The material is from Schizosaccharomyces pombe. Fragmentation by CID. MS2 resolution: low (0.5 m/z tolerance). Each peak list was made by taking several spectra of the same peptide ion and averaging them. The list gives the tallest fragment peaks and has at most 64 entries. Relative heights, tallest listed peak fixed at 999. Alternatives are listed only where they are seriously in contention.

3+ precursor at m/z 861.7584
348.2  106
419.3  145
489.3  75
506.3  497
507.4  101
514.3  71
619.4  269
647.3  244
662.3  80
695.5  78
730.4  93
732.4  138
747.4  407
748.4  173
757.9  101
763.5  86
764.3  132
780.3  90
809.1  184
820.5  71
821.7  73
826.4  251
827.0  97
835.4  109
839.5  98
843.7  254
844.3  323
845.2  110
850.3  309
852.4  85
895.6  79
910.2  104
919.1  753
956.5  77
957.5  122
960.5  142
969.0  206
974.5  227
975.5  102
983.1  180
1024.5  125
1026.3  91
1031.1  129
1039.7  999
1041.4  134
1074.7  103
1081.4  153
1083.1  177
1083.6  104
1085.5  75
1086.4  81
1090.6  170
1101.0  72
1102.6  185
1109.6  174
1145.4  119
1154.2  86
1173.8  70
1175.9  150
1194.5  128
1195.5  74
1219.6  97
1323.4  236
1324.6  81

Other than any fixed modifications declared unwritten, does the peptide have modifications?
Yes, list oxidation on M7.

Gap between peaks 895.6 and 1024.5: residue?
The gap equals 128.9 and corresponds to glutamate (E), which has a residue mass of 129.0.

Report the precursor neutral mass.
Mass (neutral) 2582.253 Da, computed as (m/z − 1.00728) × 3.

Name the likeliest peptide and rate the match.
YIQEITM(+15.99)EGLESAQNIQISANSK
P(correct): 0.99

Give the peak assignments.
mz,ion
1039.7,b18²⁺
919.1,b16²⁺
506.3,y5
747.4,y7
619.4,y6 or a5
647.3,b5
974.5,y9
969.0,y18²⁺
1102.6,y10
983.1,b17²⁺
1083.1,b19²⁺
1109.6,b20-H2O²⁺
1081.4,b9
1175.9,b21²⁺
419.3,y4
732.4,b13-H2O²⁺
1194.5,b10
1024.5,b8
957.5,y9-NH3
348.2,y3
975.5,y9 isotope
507.4,y5 isotope
730.4,b6-H2O or y7-NH3
780.3,y15²⁺
1154.2,y21²⁺
662.3,b11²⁺
895.6,b7
695.5,y13²⁺
956.5,y9-H2O
489.3,y5-NH3
1085.5,y10-NH3
1195.5,b10 isotope
1173.8,y11